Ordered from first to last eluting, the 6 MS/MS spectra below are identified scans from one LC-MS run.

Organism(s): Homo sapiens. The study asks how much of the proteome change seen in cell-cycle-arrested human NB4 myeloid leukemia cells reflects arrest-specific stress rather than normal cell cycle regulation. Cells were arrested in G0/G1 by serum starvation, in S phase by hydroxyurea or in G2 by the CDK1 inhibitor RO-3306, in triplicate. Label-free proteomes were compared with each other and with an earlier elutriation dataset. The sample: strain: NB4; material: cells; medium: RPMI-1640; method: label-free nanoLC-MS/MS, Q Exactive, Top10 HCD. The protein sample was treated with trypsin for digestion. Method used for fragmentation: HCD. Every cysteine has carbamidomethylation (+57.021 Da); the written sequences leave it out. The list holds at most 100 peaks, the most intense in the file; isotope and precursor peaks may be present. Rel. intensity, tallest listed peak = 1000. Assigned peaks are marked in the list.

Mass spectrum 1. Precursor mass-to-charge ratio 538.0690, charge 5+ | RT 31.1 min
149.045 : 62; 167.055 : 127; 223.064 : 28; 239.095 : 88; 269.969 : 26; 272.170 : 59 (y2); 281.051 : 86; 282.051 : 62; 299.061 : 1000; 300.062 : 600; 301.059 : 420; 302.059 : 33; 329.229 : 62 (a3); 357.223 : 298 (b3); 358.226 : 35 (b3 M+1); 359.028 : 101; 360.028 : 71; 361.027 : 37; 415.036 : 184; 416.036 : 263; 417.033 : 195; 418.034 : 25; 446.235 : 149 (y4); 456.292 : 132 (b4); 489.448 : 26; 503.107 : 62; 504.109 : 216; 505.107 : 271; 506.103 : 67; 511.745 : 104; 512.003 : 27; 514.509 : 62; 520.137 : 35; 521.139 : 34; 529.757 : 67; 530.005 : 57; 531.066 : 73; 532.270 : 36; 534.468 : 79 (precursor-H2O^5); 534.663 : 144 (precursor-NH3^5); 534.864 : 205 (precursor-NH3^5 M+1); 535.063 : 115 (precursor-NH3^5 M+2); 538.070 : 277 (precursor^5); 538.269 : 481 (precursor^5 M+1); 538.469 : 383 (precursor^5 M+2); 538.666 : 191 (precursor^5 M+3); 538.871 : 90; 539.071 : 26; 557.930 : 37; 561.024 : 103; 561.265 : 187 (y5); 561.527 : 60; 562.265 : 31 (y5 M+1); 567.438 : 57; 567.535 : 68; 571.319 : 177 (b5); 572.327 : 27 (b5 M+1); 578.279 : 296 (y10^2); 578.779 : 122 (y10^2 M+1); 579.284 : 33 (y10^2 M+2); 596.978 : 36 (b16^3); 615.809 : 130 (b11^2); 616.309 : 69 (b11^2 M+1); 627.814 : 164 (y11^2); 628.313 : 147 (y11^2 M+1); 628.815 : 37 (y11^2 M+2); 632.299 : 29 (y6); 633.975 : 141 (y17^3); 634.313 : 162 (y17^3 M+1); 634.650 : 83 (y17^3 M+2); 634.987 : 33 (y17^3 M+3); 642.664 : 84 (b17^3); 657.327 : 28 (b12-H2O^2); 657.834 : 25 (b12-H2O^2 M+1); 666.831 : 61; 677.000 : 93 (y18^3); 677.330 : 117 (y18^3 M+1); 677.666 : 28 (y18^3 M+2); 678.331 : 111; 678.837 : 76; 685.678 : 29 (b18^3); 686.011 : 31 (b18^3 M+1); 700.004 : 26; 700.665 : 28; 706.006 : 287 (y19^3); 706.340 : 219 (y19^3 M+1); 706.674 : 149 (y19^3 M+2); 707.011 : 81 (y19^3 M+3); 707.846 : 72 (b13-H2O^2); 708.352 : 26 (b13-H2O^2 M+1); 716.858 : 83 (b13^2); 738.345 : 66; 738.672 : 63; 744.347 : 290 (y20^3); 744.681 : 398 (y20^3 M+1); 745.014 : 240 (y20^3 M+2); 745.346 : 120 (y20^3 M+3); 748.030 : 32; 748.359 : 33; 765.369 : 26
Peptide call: RTVVDSEGRTETTVTRHEADSSPR
Estimated confidence: 99%
Precursor error: +0.7 ppm
From protein: HCLS1-associated protein X-1 (HAX1, O00165)
Neutral mass: 2685.309 Da

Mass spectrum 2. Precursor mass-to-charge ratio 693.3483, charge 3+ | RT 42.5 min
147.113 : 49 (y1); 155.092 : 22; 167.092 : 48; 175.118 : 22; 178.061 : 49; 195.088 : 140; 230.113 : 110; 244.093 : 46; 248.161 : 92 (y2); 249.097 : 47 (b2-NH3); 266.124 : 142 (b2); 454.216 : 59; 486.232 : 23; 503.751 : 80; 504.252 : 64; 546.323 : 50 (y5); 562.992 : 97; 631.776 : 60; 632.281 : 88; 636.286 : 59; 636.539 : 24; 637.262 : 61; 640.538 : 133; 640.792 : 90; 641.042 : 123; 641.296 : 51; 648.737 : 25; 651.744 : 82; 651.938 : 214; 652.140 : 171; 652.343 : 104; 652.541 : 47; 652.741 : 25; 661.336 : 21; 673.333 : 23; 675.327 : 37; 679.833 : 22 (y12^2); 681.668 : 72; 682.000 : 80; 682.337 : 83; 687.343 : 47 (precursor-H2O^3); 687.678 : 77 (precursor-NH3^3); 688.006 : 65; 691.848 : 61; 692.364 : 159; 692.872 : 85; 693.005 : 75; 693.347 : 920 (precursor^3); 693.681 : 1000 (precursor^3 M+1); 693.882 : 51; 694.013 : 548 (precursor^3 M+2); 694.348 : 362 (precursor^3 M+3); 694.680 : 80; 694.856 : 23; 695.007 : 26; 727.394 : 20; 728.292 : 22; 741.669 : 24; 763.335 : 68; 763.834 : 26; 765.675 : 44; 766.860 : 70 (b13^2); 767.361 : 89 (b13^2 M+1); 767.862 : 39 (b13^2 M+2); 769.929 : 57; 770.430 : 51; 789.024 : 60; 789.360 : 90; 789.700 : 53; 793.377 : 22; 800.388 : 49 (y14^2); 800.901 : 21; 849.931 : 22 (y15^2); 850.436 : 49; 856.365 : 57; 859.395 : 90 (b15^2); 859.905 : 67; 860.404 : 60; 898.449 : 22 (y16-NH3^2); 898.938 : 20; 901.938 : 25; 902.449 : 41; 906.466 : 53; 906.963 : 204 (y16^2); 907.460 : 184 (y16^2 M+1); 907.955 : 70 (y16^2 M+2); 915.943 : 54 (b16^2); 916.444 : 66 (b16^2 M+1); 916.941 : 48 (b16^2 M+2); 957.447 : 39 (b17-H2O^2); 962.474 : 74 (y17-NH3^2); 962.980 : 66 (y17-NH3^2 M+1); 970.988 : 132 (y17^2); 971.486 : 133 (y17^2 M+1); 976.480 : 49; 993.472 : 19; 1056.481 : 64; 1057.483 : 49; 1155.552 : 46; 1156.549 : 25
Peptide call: HQNVQLPREGQ(deam)EDQGLTK
Estimated confidence: 95%
Precursor error: +2.0 ppm
From protein: Polypyrimidine tract-binding protein 1 (PTBP1, P26599)
Neutral mass: 2077.023 Da

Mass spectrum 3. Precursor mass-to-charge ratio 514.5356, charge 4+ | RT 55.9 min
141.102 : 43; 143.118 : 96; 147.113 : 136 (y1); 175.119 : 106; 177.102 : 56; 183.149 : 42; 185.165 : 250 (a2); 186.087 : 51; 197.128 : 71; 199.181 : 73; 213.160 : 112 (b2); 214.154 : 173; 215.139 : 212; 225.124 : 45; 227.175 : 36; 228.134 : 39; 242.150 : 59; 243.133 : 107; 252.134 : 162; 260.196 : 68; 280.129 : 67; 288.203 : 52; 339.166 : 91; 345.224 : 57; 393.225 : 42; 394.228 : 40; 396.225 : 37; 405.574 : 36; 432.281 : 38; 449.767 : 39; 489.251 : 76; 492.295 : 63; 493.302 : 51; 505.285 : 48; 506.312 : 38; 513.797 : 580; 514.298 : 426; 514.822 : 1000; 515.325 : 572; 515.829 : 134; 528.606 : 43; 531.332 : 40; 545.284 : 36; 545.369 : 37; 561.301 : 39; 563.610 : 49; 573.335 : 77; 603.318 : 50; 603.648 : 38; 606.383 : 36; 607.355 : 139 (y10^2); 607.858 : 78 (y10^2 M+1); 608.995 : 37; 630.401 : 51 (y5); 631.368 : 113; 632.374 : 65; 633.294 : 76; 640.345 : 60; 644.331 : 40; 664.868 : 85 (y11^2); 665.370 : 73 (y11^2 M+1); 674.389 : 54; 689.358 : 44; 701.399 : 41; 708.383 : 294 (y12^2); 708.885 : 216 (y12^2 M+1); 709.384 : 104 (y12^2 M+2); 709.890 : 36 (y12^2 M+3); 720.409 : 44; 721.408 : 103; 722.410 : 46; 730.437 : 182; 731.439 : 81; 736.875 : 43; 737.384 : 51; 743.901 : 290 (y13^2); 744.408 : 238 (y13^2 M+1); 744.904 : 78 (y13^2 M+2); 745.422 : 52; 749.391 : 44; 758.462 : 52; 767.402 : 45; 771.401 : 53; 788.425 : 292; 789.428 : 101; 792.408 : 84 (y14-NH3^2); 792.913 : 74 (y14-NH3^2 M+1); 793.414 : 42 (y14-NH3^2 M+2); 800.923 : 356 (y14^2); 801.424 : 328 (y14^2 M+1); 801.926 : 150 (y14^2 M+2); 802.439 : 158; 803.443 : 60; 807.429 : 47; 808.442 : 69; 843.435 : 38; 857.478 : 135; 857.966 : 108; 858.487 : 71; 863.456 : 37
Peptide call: VLELNASDERGIQVVREK
Estimated confidence: 99%
Precursor error: +0.6 ppm
From protein: Replication factor C subunit 4 (RFC4, P35249)
Neutral mass: 2054.113 Da

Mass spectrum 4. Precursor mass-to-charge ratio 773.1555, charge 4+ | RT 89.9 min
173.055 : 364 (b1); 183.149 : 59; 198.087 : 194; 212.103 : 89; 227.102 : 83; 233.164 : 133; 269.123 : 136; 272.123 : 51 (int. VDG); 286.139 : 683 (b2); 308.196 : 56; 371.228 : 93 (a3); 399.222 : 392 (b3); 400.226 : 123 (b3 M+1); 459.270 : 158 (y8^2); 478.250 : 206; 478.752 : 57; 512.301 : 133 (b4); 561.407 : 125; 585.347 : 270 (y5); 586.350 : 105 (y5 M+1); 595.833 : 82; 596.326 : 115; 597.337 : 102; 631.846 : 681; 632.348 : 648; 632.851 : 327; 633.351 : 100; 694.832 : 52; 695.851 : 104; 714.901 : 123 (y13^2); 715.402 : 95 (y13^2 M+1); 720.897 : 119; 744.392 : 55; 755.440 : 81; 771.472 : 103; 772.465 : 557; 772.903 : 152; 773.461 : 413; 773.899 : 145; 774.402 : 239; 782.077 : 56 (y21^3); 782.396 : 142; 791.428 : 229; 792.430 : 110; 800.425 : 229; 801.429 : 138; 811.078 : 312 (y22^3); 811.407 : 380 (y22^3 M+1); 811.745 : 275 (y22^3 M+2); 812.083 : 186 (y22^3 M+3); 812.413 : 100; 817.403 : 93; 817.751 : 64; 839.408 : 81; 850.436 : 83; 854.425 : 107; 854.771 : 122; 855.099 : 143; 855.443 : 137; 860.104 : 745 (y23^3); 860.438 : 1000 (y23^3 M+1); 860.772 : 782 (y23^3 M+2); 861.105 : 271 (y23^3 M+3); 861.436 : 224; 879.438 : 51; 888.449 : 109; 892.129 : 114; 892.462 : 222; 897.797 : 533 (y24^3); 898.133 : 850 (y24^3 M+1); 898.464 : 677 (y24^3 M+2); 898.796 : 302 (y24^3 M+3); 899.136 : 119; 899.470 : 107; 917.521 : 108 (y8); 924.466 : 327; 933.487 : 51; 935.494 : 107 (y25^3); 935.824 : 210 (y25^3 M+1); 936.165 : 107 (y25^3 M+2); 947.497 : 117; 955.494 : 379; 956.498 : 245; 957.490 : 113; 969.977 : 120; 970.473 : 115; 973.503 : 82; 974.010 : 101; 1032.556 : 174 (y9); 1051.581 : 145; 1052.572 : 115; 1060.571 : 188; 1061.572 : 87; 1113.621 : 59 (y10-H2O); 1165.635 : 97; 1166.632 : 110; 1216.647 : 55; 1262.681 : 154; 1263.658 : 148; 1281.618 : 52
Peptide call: (carb)-ELILFSNSDNERSIPSLVDGFKPGQRK
Estimated confidence: 90%
Precursor error: -0.4 ppm
From protein: DNA topoisomerase 2-beta (TOP2B, Q02880)
Neutral mass: 3088.593 Da

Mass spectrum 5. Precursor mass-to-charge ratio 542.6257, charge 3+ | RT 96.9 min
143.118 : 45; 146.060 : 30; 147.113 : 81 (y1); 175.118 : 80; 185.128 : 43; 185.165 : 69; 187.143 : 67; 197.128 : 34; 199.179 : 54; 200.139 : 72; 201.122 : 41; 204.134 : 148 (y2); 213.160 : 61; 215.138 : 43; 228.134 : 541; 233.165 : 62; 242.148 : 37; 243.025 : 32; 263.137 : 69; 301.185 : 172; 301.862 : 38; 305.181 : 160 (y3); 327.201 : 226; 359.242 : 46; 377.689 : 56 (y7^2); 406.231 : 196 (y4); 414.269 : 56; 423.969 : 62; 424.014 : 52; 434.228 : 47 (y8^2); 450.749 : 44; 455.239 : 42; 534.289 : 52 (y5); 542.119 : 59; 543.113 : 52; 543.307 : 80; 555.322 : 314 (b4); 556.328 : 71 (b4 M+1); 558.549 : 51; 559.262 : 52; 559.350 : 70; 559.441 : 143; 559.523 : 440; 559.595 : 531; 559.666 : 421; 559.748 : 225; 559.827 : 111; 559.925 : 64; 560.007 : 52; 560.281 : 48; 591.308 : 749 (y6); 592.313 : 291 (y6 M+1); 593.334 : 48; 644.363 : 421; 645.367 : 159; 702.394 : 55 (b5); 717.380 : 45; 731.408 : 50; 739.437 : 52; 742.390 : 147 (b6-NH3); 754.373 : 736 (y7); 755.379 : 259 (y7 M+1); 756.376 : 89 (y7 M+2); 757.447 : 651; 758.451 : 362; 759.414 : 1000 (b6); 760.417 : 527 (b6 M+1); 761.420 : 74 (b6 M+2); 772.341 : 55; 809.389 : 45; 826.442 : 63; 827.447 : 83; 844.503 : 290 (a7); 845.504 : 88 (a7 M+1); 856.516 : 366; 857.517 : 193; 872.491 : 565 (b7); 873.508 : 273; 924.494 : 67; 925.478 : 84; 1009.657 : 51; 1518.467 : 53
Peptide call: (carb)-LREIFGLYGQTTGK
Estimated confidence: 99%
Precursor error: -1.3 ppm
From protein: Small COPII coat GTPase SAR1A (SAR1A, Q9NR31)
Neutral mass: 1624.855 Da

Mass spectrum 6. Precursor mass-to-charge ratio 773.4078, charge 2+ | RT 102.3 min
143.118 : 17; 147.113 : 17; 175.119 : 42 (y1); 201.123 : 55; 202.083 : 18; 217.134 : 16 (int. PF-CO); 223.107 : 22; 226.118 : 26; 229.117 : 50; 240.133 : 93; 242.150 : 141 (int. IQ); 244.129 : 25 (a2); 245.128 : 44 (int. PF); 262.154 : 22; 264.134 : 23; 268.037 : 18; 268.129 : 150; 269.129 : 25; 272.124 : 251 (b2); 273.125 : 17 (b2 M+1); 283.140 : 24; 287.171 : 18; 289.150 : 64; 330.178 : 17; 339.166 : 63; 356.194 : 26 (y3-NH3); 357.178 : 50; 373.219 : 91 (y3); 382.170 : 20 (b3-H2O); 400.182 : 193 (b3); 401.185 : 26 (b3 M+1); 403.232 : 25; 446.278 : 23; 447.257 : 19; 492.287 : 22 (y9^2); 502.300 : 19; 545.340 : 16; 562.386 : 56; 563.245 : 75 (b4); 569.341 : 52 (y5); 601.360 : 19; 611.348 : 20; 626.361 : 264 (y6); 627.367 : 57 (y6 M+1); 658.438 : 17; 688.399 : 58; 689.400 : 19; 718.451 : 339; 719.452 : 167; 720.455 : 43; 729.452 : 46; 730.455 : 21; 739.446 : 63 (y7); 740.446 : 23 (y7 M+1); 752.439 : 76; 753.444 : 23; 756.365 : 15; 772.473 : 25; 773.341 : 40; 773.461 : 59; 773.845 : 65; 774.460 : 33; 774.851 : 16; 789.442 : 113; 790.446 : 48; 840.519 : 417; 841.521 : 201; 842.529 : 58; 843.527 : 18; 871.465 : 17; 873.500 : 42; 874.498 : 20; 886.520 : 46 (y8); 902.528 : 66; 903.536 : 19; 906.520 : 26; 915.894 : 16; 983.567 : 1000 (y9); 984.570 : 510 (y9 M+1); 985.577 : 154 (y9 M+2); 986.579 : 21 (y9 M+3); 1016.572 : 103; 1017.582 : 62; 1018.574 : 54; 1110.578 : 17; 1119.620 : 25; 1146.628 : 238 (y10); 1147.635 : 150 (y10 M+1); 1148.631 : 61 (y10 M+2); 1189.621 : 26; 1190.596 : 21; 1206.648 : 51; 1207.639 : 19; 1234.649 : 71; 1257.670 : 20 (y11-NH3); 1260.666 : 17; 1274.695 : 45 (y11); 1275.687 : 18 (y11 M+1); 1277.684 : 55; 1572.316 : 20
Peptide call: (carb)-DIQYPFLGPVPTR
Estimated confidence: 99%
Precursor error: +1.5 ppm
From protein: N-alpha-acetyltransferase 25, NatB auxiliary subunit (NAA25, Q14CX7)
Neutral mass: 1544.801 Da